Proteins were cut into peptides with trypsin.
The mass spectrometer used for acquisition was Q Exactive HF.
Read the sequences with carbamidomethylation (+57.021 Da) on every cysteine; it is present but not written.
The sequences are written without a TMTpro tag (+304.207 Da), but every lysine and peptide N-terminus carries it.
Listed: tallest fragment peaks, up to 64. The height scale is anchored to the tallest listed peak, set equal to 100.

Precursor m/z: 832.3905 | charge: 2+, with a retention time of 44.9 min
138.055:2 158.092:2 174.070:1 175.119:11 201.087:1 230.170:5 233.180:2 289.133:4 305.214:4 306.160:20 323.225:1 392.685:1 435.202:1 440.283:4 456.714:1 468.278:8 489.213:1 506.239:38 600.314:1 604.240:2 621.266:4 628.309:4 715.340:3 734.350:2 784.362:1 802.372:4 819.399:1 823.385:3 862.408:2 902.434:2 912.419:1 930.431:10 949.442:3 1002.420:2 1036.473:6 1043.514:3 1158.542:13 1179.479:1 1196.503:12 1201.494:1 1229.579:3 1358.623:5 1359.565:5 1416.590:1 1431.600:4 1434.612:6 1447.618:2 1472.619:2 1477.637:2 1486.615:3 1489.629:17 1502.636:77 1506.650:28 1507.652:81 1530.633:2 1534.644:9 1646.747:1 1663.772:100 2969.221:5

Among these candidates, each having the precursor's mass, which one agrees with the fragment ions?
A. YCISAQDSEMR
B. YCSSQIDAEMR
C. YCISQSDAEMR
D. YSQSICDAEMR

Best fit: B

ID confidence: confident
Fragment matches:
1663.772 → parent
506.239 → y4
306.160 → y2
1158.542 → b7
1196.503 → y10
175.119 → y1
930.431 → b5
468.278 → b1
1036.473 → y9
1358.623 → b9
628.309 → b2
802.372 → b4
305.214 → intact tag
289.133 → y2-NH3
621.266 → y5
440.283 → a1
949.442 → y8
715.340 → b3
1043.514 → b6
1229.579 → b8
823.385 → parent-H2O 2+
158.092 → y1-NH3
734.350 → y6
902.434 → a5
862.408 → y7
604.240 → y5-NH3
435.202 → y3
600.314 → a2
489.213 → y4-NH3
1179.479 → y10-NH3
784.362 → b4-H2O
912.419 → b5-H2O